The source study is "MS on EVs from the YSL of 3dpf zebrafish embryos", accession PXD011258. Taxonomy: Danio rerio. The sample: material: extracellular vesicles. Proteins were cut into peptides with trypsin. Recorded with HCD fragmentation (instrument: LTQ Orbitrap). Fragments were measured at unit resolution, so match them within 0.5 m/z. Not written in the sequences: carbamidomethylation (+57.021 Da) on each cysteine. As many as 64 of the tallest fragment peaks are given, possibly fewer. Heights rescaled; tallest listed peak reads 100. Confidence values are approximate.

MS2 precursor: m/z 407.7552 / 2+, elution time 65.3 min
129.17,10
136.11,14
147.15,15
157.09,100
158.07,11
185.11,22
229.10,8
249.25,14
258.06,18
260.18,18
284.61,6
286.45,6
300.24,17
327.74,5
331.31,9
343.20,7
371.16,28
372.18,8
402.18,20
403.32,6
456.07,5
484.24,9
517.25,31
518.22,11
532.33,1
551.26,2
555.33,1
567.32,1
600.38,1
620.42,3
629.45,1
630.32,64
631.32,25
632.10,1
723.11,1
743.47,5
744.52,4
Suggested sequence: ALLDAALK - firm, 99%
Precursor error: -0.2 ppm
Explained intensity: 68%
Backbone bonds with an ion: 7 of 7
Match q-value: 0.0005
Source protein: Apolipoprotein B-100 (apoba, A0A8N7T7N7)
Residues: 4157-4164
Measured neutral mass: 813.496 Da
Identified fragments:
y1-H2O	129.17
y1	147.15
a2	157.09
b2	185.11
y2	260.18
y3	331.31
y4	402.18
y4 isotope	403.32
b5	484.24
y5	517.25
y5 isotope	518.22
b6	555.33
y6	630.32
y6 isotope	631.32
y7	743.47